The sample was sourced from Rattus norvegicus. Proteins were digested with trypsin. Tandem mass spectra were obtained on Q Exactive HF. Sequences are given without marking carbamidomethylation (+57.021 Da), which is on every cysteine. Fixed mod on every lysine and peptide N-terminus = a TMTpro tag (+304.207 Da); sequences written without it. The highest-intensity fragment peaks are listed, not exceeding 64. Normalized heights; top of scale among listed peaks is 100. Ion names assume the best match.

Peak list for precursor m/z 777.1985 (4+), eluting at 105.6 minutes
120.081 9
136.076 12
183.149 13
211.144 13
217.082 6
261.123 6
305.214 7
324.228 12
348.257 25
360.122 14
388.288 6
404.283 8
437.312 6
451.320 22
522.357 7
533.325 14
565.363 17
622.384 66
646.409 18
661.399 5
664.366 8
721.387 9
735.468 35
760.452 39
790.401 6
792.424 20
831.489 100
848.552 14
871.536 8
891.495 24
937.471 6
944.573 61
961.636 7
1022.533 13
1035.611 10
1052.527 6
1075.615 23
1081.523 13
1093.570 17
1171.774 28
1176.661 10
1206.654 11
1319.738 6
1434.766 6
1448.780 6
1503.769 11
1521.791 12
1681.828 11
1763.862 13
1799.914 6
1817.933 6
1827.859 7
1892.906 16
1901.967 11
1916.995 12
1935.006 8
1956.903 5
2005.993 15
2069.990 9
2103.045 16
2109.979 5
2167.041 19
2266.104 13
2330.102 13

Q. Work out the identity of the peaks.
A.
  451.320 y1 +K
  565.363 y2 +N
  622.384 y3 +G
  735.468 y4 +L
  848.552 y5 +I
  961.636 y6 +L
  1171.774 y8 +PI
  404.283 b1 +V
  533.325 b2 +E
  646.409 b3 +L
  760.452 b4 +N
  831.489 b5 +A
  944.573 b6 +L
  1075.615 b7 +M
  1176.661 b8 +T
  1521.791 b11 +DET
  1935.006 b15
  1503.769 b11-H2O
  1817.933 b14-H2O
  1916.995 b15-H2O
  183.149 int(PI-CO)
  211.144 int(PI)
  217.082 int(TD)
  324.228 int(PIL)
  437.312 int(PILI)
  305.214 whole tag

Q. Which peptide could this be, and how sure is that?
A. {"VELNALMTDETISNVPILILGNK": 0.99}

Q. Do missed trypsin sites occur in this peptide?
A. Count: 0.